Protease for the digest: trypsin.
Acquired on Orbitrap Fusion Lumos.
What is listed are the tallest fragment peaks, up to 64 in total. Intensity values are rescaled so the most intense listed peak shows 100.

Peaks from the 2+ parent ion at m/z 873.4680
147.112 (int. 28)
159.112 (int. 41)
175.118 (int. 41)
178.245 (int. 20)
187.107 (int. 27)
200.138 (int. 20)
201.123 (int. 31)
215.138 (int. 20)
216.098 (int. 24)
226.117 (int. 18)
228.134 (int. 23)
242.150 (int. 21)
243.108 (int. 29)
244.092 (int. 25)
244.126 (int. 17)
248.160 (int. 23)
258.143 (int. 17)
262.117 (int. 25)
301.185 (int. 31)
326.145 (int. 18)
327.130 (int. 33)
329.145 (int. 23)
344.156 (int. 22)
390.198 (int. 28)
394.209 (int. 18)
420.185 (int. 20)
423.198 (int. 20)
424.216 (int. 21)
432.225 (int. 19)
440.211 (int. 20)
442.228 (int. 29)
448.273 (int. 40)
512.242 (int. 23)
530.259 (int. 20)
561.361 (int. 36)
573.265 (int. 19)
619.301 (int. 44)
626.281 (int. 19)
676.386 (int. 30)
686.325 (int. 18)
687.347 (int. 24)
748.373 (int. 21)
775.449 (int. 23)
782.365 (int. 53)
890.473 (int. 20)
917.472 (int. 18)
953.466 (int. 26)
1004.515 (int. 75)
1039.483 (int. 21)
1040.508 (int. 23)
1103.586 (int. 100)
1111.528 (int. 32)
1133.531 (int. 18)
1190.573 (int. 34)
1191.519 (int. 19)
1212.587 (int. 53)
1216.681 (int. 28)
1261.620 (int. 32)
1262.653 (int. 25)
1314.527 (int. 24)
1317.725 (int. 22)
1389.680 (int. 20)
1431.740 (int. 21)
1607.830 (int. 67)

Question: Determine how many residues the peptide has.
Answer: A total of 16 residues.

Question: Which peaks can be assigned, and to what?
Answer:
y1: 147.112
a2: 159.112
b2: 187.107
y2: 248.160
int. QNT-H2O: 326.145
int. VND: 329.145
int. QNT: 344.156
int. LVND: 442.228
y4: 448.273
b5-H2O: 512.242
b5: 530.259
y5: 561.361
y6: 676.386
y7: 775.449
y8: 890.473
b9-H2O: 953.466
y9: 1004.515
y10: 1103.586
y11: 1216.681
y12: 1317.725

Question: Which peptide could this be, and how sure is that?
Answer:
1. SVQNTLVNDVDLSLTK | firm, 99%

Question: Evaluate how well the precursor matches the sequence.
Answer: The deviation from the calculated m/z of 873.4676 is +0.4 ppm.

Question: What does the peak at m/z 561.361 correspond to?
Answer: The ion at m/z 561.361 is y5, corresponding to the last 5 residues (LSLTK), charge 1+.

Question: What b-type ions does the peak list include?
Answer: b2 and b5.